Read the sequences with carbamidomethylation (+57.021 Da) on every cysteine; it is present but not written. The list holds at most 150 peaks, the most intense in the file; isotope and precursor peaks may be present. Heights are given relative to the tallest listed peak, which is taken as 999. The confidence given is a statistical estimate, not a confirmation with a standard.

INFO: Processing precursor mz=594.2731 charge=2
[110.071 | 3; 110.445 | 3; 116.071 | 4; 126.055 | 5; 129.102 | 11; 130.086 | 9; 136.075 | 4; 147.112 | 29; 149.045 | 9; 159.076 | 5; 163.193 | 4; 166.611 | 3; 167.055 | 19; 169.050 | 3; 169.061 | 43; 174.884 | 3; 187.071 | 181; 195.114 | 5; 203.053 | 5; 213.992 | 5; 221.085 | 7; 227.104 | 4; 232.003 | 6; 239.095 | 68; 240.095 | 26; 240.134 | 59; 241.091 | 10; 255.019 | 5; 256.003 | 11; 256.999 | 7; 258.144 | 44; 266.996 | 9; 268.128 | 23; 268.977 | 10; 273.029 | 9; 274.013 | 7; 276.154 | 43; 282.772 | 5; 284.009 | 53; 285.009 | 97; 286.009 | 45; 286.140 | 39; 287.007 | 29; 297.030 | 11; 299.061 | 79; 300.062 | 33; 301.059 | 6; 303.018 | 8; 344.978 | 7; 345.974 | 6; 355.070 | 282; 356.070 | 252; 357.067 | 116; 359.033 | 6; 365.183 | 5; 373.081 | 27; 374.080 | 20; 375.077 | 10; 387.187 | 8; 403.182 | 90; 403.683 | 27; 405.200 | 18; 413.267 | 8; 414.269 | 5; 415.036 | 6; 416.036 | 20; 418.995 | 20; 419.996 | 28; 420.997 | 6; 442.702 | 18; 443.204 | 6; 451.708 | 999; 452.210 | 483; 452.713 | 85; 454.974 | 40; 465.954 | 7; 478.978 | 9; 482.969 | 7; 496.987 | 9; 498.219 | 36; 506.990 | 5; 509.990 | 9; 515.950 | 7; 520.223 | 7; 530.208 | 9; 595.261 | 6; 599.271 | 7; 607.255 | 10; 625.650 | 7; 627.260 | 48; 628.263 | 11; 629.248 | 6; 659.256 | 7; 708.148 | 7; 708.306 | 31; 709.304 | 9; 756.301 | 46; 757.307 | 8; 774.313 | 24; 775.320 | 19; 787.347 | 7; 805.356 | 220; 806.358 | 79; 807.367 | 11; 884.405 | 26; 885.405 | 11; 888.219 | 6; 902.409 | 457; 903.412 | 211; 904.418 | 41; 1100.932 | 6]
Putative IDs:
1. EGVPPTSDEEK - 0.99
Molecular formula: C49H78N12O22
Mass error: -3.1 ppm
Backbone bonds with an ion: 9 of 10
From protein: Small muscular protein (SMPX, Q9UHP9)
Protein positions: 44-54
Residues the ladder does not order: E1-G2
Peak identities: 129.102 (y1-H2O), 130.086 (y1-NH3), 147.112 (y1), 159.076 (a2), 169.061 (b2-H2O), 187.071 (b2), 195.114 (int PP), 258.144 (a3), 268.128 (b3-H2O), 276.154 (y2), 286.140 (b3), 365.183 (b4-H2O), 387.187 (y3-H2O), 403.182 (y7²⁺), 403.683 (y7²⁺ isotope), 405.200 (y3), 442.702 (y8-H2O²⁺), 443.204 (y8-H2O²⁺ isotope), 451.708 (y8²⁺), 452.210 (y8²⁺ isotope), 452.713 (y8²⁺ 2nd isotope), 498.219 (int PPTSD), 520.223 (y4), 530.208 (int PTSDE), 607.255 (y5), 627.260 (int PPTSDE), 628.263 (int PPTSDE isotope), 708.306 (y6), 709.304 (y6 isotope), 787.347 (y7-H2O), 805.356 (y7), 806.358 (y7 isotope), 807.367 (y7 2nd isotope), 884.405 (y8-H2O), 885.405 (y8-H2O isotope), 902.409 (y8), 903.412 (y8 isotope), 904.418 (y8 2nd isotope)

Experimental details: The sample is from Homo sapiens. The experiment used HCD for fragmentation.